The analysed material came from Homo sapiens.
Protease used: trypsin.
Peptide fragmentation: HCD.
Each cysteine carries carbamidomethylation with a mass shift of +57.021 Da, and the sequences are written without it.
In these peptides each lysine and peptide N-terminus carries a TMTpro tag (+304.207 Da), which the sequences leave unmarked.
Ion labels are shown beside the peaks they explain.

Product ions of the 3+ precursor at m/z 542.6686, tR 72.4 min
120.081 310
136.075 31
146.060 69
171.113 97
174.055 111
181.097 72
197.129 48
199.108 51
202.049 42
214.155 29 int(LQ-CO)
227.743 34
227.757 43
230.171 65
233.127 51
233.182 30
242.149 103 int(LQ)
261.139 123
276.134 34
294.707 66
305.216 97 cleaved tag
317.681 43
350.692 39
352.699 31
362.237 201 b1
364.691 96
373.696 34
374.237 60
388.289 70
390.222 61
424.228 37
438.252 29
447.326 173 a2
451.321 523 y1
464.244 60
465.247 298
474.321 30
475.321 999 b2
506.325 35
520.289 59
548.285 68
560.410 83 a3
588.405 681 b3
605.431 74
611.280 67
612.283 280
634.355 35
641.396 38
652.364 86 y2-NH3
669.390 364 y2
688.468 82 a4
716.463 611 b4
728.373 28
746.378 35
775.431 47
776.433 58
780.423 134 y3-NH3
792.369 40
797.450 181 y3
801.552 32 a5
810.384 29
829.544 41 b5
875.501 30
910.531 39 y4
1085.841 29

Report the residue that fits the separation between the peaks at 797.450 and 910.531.
The match is leucine or isoleucine (L/I): gap 113.081, residue mass 113.084.

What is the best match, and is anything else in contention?
GLLQLQW[Dioxidation]K [0.90]

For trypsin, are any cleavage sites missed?
No missed sites.

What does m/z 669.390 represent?
Ion: y2. m/z: 669.390. Corresponds to the last 2 residues (WK), charge 1+.

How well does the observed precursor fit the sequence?
Referenced to the computed m/z of 542.6672, the error is +2.6 ppm.